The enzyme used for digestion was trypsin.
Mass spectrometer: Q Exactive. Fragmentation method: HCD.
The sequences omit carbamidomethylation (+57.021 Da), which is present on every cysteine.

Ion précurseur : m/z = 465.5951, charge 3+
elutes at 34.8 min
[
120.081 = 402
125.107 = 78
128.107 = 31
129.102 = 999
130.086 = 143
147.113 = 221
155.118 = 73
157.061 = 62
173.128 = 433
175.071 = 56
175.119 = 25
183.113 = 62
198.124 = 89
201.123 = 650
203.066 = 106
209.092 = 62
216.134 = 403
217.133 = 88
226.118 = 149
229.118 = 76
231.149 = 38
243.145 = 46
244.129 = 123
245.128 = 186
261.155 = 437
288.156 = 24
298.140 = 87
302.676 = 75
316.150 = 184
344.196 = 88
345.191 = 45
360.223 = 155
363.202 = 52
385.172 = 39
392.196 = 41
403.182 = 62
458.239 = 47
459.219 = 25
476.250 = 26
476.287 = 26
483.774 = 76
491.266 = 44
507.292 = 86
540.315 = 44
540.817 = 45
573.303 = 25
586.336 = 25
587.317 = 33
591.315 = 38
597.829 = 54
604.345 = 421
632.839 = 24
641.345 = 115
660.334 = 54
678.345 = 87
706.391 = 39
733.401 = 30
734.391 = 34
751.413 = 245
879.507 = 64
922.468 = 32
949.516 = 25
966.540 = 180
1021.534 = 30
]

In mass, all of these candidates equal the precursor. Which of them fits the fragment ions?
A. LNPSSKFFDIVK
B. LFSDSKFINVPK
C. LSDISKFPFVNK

Option C: LSDISKFPFVNK. Totals of matched b and y ions: 2 for A, 4 for B and 15 for C.

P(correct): 0.99
Assignments: {"120.081": "imm(F)", "129.102": "y1-H2O", "130.086": "y1-NH3", "147.113": "y1", "173.128": "a2", "175.071": "internal SD-CO", "183.113": "b2-H2O", "198.124": "internal SK-H2O", "201.123": "b2", "203.066": "internal SD", "216.134": "internal SK", "217.133": "internal FP-CO", "229.118": "internal DI", "243.145": "y2-H2O", "244.129": "y2-NH3", "245.128": "internal FP", "261.155": "y2", "288.156": "a3", "298.140": "b3-H2O", "302.676": "y5²⁺", "316.150": "b3", "344.196": "internal PFV", "345.191": "internal SKF-H2O", "360.223": "y3", "363.202": "internal SKF", "392.196": "internal FPF", "403.182": "internal SDIS", "458.239": "internal PFVN", "476.287": "internal ISKF", "483.774": "y8²⁺", "491.266": "internal FPFV", "507.292": "y4", "540.315": "y9²⁺", "540.817": "y9²⁺ iso1", "587.317": "y5-NH3", "597.829": "y10²⁺", "604.345": "y5", "641.345": "y11²⁺", "734.391": "y6-NH3", "751.413": "y6", "879.507": "y7", "949.516": "y8-NH3", "966.540": "y8"}